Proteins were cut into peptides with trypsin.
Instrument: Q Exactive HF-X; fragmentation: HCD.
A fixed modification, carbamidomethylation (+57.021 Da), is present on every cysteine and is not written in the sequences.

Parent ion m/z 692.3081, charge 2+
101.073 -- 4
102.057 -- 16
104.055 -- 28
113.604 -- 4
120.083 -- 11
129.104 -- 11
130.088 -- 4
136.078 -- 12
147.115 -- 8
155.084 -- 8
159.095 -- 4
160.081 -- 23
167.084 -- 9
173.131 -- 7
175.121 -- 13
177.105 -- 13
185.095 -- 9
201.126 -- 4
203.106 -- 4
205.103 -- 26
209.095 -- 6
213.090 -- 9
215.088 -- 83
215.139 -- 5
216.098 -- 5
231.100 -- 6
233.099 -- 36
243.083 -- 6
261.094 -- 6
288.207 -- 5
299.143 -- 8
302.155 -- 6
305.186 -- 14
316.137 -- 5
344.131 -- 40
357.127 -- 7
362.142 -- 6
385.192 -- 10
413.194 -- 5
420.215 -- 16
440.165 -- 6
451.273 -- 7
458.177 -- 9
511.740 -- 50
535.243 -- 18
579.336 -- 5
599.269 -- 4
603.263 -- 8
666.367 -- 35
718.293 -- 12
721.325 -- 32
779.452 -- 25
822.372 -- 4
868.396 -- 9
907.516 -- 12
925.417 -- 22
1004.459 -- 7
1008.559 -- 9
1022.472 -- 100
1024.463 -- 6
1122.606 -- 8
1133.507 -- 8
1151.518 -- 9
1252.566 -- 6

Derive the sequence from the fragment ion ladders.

The neutral mass calculated from the precursor m/z 692.3081 and charge 2+ is 1382.602 Da.

The y ladder begins at 19.018 (water plus a proton) and is read from the C-terminus:
y1 147.115: +128.097 = K
y3 305.186: +158.071 = a mass that would fit A + S, or G + T
y4 420.215: +115.029 = D
y5 535.243: +115.028 = D
y6 721.325: +186.082 = W
y7 868.396: +147.071 = F
y8 925.417: +57.021 = G
y9 1022.472: +97.055 = P
y10 1151.518: +129.046 = E
y11 1252.566: +101.048 = T
Going from the last y ion to the whole peptide (MH+): 131.04 = M

Starting from a proton (1.007), the b series reads from the N-terminus:
b2 233.099: +232.092 = a mass that would fit M + T
b3 362.142: +129.043 = E

These singly charged ions give only part of the sequence: MTEPGFWDD[gap 158.071]K.

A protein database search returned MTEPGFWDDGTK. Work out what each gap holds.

Gap 158.071 -> GT (158.069)
Calculated mass 1382.581 Da; observed 1382.602 Da.

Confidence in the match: 99%
Fragment assignments:
102.057: immonium E
104.055: immonium M
120.083: immonium F
129.104: y1-H2O
130.088: y1-NH3
147.115: y1
155.084: PG internal
159.095: immonium W
203.106: TE-CO internal
205.103: a2
213.090: TE-H2O internal
215.088: b2-H2O
231.100: TE internal
233.099: b2
302.155: PGF internal
305.186: y3
344.131: b3-H2O
362.142: b3
420.215: y4
511.740: y9(2+)
535.243: y5
603.263: PGFWD internal
718.293: PGFWDD internal
721.325: y6
868.396: y7
925.417: y8
1004.459: y9-H2O
1022.472: y9
1133.507: y10-H2O
1151.518: y10
1252.566: y11
Probable second peptide in the scan: EMNTQISQYIR, charge 2, m/z 691.85; its peaks: y1 175.121, b2 261.094, y2 288.207, y3 451.273, y4 579.336, y5 666.367, y6 779.452, y7 907.516, y8 1008.559, y9 1122.606